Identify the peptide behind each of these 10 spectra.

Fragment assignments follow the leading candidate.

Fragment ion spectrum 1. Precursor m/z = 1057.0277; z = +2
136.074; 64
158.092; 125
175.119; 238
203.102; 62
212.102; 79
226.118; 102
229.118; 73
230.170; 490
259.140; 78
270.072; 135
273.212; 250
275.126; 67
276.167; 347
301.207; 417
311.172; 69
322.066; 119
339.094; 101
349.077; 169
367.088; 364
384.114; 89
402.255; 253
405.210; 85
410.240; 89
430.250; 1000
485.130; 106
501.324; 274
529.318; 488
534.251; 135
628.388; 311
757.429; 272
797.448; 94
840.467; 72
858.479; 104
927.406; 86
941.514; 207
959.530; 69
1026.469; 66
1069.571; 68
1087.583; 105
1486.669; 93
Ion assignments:
175.119	y1
276.167	y2
405.210	y3
534.251	y4
927.406	y7
1026.469	y8
301.207	b1
430.250	b2
529.318	b3
628.388	b4
757.429	b5
858.479	b6
959.530	b7
1087.583	b8
158.092	y1-NH3
259.140	y2-NH3
840.467	b6-H2O
941.514	b7-H2O
1069.571	b8-H2O
273.212	a1
402.255	a2
501.324	a3
203.102	internal TT
229.118	internal EV
136.074	imm(Y)
230.170	cleaved tag
Best match: [+229.1629]-AEVVETTQVYTEEETR
Chance of being right: 99%
Competing matches: none

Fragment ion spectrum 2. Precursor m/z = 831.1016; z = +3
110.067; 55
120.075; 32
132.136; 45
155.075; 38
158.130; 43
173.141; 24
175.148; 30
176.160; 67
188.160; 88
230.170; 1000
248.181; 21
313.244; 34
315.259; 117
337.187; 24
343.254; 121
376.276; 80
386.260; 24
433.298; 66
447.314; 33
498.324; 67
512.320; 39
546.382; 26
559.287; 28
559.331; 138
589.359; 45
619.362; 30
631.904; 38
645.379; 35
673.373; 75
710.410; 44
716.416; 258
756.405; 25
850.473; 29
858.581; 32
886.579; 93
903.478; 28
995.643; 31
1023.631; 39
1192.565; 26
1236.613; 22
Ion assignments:
376.276	y1
433.298	y2
619.362	y4
716.416	y5
343.254	b1
559.331	b3
673.373	b4
756.405	b5-CH4SO
903.478	b6-CH4SO
315.259	a1
645.379	a4
230.170	cleaved tag
Best match: [+229.1629]-ITDNM[+15.9949]FC[+57.0215]AGYK[+229.1629]PGEGK[+229.1629]
Chance of being right: 90%
Competing matches: none

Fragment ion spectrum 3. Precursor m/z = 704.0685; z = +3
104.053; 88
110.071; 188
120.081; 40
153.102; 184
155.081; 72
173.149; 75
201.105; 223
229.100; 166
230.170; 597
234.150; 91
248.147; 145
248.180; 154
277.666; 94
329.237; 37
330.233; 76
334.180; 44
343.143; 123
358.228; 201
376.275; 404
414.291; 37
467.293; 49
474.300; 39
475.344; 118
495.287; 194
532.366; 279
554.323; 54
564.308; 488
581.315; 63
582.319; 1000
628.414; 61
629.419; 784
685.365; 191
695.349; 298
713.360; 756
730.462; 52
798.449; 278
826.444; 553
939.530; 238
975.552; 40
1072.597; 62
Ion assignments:
376.275	y1
475.344	y2
532.366	y3
629.419	y4
730.462	y5
975.552	y7
1072.597	y8
358.228	b1
495.287	b2
248.147	b2++
582.319	b3
713.360	b4
826.444	b5
939.530	b6
564.308	b3-H2O
695.349	b4-H2O
330.233	a1
467.293	a2
554.323	a3
685.365	a4
798.449	a5
155.081	internal PG
201.105	internal PM-CO
229.100	internal PM
343.143	internal PMN
104.053	imm(M)
110.071	imm(H)
230.170	cleaved tag
Best match: [+229.1629]-QHSMILVPMNTPGVK[+229.1629]
Chance of being right: 99%
Competing matches: none

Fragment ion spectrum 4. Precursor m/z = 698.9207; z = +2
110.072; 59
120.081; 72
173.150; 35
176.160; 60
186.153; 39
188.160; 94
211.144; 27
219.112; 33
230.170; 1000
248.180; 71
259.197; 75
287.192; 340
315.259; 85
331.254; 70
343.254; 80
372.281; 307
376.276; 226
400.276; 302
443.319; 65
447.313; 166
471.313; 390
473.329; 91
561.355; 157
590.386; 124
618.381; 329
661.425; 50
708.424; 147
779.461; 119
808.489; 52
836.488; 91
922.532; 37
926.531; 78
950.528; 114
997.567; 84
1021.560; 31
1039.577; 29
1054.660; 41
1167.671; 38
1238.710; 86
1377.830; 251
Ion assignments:
376.276	y1
447.313	y2
561.355	y3
708.424	y4
779.461	y5
926.531	y6
997.567	y7
287.192	b1
400.276	b2
471.313	b3
618.381	b4
836.488	b6
950.528	b7
1021.560	b8
259.197	a1
372.281	a2
443.319	a3
590.386	a4
808.489	a6
922.532	a7
219.112	internal AF
120.081	imm(F)
230.170	cleaved tag
Best match: [+229.1629]-GIAFAFNAK[+229.1629]
Chance of being right: 99%
Competing matches: none

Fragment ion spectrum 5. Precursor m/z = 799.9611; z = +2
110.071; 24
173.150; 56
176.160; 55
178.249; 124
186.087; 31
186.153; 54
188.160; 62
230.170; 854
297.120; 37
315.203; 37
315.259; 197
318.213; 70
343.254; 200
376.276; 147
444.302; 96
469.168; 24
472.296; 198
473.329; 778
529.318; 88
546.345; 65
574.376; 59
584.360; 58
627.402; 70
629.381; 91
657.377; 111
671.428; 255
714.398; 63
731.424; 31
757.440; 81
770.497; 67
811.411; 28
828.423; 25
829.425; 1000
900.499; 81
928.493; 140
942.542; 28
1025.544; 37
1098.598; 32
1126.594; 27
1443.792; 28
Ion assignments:
376.276	y1
473.329	y2
574.376	y3
671.428	y4
770.497	y5
942.542	y7
343.254	b1
472.296	b2
529.318	b3
657.377	b4
714.398	b5
829.425	b6
928.493	b7
1025.544	b8
1126.594	b9
811.411	b6-H2O
315.259	a1
444.302	a2
629.381	a4
900.499	a7
1098.598	a9
186.087	internal GQ
230.170	cleaved tag
Best match: [+229.1629]-LEGQGDVPTPK[+229.1629]
Chance of being right: 99%
Competing matches: none

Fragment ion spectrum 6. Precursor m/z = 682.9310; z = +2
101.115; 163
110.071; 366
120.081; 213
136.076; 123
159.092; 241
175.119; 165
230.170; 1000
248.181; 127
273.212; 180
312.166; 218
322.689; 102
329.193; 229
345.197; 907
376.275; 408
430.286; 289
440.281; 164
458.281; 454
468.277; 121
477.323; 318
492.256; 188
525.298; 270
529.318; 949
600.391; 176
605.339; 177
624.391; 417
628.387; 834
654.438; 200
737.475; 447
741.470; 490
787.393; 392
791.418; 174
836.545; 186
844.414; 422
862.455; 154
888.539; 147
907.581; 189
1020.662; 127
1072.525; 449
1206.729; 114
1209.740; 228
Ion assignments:
376.275	y1
477.323	y2
624.391	y3
737.475	y4
836.545	y5
907.581	y6
1020.662	y7
345.197	b1
458.281	b2
529.318	b3
628.387	b4
741.470	b5
888.539	b6
430.286	a2
600.391	a4
120.081	imm(F)
230.170	cleaved tag
Best match: [+229.1629]-DIAVLFTK[+229.1629]
Chance of being right: 99%
Competing matches: none

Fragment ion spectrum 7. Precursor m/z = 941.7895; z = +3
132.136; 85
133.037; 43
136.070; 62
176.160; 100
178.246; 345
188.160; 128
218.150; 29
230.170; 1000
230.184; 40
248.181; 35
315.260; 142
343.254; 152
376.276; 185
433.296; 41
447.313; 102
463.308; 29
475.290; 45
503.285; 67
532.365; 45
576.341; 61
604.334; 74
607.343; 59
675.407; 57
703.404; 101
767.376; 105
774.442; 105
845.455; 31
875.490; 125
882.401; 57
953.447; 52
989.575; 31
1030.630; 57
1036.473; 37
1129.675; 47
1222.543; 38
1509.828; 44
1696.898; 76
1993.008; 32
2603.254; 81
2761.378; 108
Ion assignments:
376.276	y1
447.313	y2
607.343	y3
767.376	y4
882.401	y5
953.447	y6
343.254	b1
503.285	b2
604.334	b3
703.404	b4
774.442	b5
875.490	b6
1036.473	y7-CH4SO
1222.543	y9-CH4SO
315.260	a1
475.290	a2
576.341	a3
675.407	a4
230.170	cleaved tag
Best match: [+229.1629]-LC[+57.0215]TVATLRETYGEM[+15.9949]ADC[+57.0215]C[+57.0215]AK[+229.1629]
Chance of being right: 99%
Competing matches: none

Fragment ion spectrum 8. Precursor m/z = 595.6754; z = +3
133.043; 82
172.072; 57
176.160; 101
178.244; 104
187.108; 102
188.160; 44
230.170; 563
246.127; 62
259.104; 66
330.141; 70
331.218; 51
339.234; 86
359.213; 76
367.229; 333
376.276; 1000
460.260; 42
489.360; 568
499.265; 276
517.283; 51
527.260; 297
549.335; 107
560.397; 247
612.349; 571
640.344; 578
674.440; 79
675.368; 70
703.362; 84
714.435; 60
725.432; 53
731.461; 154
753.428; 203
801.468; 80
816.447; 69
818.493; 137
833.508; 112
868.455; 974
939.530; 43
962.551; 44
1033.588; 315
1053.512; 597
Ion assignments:
376.276	y1
489.360	y2
560.397	y3
674.440	y4
731.461	y5
818.493	y6
367.229	b1
527.260	b2
640.344	b3
753.428	b4
868.455	b5
714.435	y5-NH3
801.468	y6-NH3
339.234	a1
499.265	a2
612.349	a3
725.432	a4
172.072	internal GN
187.108	internal VS
259.104	internal SGN
330.141	internal SGNA
133.043	imm(C(cam))
230.170	cleaved tag
Best match: [+229.1629]-HC[+57.0215]ILDVSGNAIK[+229.1629]
Chance of being right: 99%
Competing matches: none

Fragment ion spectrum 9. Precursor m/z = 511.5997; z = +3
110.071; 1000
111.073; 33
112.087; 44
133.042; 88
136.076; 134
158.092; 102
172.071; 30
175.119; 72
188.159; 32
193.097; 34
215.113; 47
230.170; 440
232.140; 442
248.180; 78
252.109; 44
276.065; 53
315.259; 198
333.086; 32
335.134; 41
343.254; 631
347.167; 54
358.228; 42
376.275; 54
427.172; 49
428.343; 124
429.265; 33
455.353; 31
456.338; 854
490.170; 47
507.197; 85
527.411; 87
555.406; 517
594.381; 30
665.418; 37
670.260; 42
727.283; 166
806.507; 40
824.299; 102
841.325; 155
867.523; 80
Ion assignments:
175.119	y1
232.140	y2
347.167	y3
507.197	y4
670.260	y5
727.283	y6
841.325	y7
343.254	b1
456.338	b2
555.406	b3
806.507	b5
158.092	y1-NH3
215.113	y2-NH3
490.170	y4-NH3
824.299	y7-NH3
315.259	a1
428.343	a2
527.411	a3
172.071	internal NG
252.109	internal HN
276.065	internal C[+57.0215]D
333.086	internal C[+57.0215]DG
335.134	internal NGY
110.071	imm(H)
112.087	imm(R-NH3)
133.042	imm(C(cam))
136.076	imm(Y)
230.170	cleaved tag
111.073	imm(H) isotope
Best match: [+229.1629]-LIVHNGYC[+57.0215]DGR
Chance of being right: 99%
Competing matches: none

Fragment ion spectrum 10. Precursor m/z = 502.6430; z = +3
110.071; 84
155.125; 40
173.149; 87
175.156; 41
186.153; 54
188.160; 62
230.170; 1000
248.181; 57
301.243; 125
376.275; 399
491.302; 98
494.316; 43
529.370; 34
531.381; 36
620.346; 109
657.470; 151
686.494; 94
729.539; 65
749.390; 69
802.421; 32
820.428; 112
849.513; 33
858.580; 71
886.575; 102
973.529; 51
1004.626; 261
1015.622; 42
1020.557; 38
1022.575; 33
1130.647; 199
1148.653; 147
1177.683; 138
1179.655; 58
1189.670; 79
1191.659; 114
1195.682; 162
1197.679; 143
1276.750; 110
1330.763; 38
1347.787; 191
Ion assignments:
376.275	y1
491.302	y2
620.346	y3
749.390	y4
820.428	y5
1177.683	y6
686.494	b2
886.575	b4
1015.622	b5
1130.647	b6
802.421	y5-H2O
301.243	a1
729.539	a3
858.580	a4
230.170	cleaved tag
Best match: [+229.1629]-VK[+229.1629]AEEDK[+229.1629]
Chance of being right: 99%
Competing matches: none

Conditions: Sample source (organism): Homo sapiens. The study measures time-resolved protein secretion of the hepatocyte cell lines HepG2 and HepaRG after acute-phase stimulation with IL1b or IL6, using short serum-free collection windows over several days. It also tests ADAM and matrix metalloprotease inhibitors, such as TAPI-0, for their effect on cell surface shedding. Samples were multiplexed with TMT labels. Enzymatic digestion was performed using trypsin. Instrument = Q Exactive.